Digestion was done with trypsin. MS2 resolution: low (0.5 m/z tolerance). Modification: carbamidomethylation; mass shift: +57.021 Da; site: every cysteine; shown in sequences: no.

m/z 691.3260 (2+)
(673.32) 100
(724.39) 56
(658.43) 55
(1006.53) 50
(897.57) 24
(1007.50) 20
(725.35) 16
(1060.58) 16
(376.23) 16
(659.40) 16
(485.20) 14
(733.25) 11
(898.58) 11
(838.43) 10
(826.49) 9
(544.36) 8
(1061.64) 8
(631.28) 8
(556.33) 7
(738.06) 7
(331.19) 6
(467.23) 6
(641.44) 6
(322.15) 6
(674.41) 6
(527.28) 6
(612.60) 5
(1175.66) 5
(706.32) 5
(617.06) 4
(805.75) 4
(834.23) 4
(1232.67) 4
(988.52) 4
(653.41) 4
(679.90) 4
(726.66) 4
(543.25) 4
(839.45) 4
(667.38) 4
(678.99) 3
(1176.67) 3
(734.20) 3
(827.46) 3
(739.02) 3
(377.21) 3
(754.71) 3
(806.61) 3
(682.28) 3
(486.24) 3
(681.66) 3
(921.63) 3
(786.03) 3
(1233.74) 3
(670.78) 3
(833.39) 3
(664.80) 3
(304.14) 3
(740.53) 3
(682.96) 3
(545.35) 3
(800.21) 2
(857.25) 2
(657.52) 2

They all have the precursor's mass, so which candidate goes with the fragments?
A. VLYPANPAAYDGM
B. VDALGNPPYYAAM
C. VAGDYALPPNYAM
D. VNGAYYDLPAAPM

Result: A, VLYPANPAAYDGM. The counts of b and y ions that match are 14 for A, 2 for B, 2 for C and 2 for D.

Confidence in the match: very strong, 99%
Identified fragments: y3-H2O (304.14) | y3 (322.15) | b3 (376.23) | b3 13C (377.21) | y4-H2O (467.23) | y4 (485.20) | y4 13C (486.24) | b5 (544.36) | b5 13C (545.35) | y5 (556.33) | b6-NH3 (641.44) | b6 (658.43) | b6 13C (659.40) | y7-H2O (706.32) | y7 (724.39) | y7 13C (725.35) | b8 (826.49) | b8 13C (827.46) | y8 (838.43) | y8 13C (839.45) | b9 (897.57) | b9 13C (898.58) | y10-H2O (988.52) | y10 (1006.53) | y10 13C (1007.50) | b10 (1060.58) | b10 13C (1061.64) | b11 (1175.66) | b11 13C (1176.67) | b12 (1232.67) | b12 13C (1233.74)